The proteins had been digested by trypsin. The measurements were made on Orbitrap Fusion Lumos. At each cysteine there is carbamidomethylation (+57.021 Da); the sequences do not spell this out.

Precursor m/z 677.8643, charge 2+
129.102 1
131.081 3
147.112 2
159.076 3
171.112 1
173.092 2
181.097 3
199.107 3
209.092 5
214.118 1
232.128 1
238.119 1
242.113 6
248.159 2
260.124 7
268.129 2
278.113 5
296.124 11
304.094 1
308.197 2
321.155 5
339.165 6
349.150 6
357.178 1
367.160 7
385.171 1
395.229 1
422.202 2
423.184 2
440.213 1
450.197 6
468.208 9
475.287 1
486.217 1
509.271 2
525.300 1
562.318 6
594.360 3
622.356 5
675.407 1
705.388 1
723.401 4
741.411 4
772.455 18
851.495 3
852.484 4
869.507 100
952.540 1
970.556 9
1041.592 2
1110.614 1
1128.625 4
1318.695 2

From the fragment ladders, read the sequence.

The neutral mass of the precursor (m/z 677.8643, 2+) is 1353.714 Da.

Series: y; read from: C-terminus; start: water plus a proton (19.018):
y1 147.112: +128.094 = K
y2 248.159: +101.047 = T
y4 475.287: +227.128 = tentatively A + R, or L/I + N, or Q + V, order unknown
y5 562.318: +87.031 = S
y6 675.407: +113.089 = L/I
y7 772.455: +97.048 = P
y8 869.507: +97.052 = P
y9 970.556: +101.049 = T
y10 1041.592: +71.036 = A
y11 1128.625: +87.033 = S
Delta mass, final y ion to intact peptide (MH+): 226.10 = tentatively E + P, order unknown

b series from the N-terminal end, starting value H+ (1.007):
b? 385.171: +384.164 = an unassigned stretch
b? 486.217: +101.046 = T

Reading, N- to C-terminus: (226.10 Da)SATPPLS(227.128 Da)TK (unresolved stretches are given as masses). Leu and Ile weigh the same, so both are written L.

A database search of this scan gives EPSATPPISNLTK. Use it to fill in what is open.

EP weighs 226.095, for the gap of 226.10.
NL weighs 227.127, for the gap of 227.128.
Total: 1353.714 Da calculated, 1353.714 Da from the precursor.

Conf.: 99%
Fragment ions: 147.112 = y1; 248.159 = y2; 475.287 = y4; 562.318 = y5; 675.407 = y6; 772.455 = y7; 869.507 = y8; 970.556 = y9; 1041.592 = y10; 1128.625 = y11; 385.171 = b4; 486.217 = b5; 129.102 = y1-H2O; 851.495 = y8-H2O; 852.484 = y8-NH3; 952.540 = y9-H2O; 1110.614 = y11-H2O; 209.092 = b2-H2O; 296.124 = b3-H2O; 367.160 = b4-H2O; 468.208 = b5-H2O; 199.107 = a2; 357.178 = a4; 131.081 = internal SA-CO; 159.076 = internal SA; 173.092 = internal AT; 242.113 = internal SAT-H2O; 260.124 = internal SAT; 308.197 = internal PPI; 395.229 = internal PPIS; 509.271 = internal PPISN; 525.300 = internal PISNL; 622.356 = internal PPISNL